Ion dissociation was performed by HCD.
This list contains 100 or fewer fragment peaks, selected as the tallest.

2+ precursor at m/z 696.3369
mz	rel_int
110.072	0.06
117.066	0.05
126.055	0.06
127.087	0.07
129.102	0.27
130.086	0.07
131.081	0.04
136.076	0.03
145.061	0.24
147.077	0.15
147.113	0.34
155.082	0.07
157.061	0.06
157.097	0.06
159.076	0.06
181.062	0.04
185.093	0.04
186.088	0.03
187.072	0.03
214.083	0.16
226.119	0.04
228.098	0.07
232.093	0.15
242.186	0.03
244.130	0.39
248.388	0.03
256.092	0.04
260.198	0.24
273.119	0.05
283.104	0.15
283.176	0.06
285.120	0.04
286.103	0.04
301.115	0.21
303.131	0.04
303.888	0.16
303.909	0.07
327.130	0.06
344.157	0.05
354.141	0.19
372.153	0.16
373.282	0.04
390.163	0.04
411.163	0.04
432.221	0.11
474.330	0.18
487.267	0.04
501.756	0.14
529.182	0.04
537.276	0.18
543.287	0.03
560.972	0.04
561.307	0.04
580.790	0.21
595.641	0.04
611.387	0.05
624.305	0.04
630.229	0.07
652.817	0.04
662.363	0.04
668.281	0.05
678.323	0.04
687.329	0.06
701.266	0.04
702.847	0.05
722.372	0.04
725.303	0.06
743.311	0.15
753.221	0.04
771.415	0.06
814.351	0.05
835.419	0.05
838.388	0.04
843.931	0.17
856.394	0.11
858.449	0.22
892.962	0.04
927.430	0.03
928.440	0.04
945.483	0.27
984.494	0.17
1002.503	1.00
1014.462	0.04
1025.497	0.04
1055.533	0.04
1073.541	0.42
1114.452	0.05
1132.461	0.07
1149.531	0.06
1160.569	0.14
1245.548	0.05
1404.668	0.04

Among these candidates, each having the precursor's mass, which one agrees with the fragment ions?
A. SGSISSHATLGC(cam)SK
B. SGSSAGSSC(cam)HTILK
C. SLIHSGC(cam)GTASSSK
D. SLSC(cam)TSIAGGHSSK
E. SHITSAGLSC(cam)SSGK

B

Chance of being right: 0.99
Ions assigned: [(147.11, "y(1)"), (260.20, "y(2)"), (373.28, "y(3)"), (474.33, "y(4)"), (611.39, "y(5)"), (771.42, "y(6)"), (858.45, "y(7)"), (945.48, "y(8)"), (1002.50, "y(9)"), (501.76, "y(9)^2+"), (1073.54, "y(10)"), (537.28, "y(10)^2+"), (1160.57, "y(11)"), (580.79, "y(11)^2+"), (624.31, "y(12)^2+"), (652.82, "y(13)^2+"), (145.06, "b(2)"), (232.09, "b(3)"), (390.16, "b(5)"), (1132.46, "b(12)"), (1245.55, "b(13)"), (129.10, "y(1)-H2O"), (130.09, "y(1)-NH3"), (242.19, "y(2)-H2O"), (984.49, "y(9)-H2O"), (1055.53, "y(10)-H2O"), (214.08, "b(3)-H2O"), (301.12, "b(4)-H2O"), (372.15, "b(5)-H2O"), (1114.45, "b(12)-H2O"), (117.07, "a(2)"), (687.33, "prec-H2O^2+"), (131.08, "internal-SA-CO"), (159.08, "internal-SA"), (303.13, "internal-GSSA"), (110.07, "imm(H)")]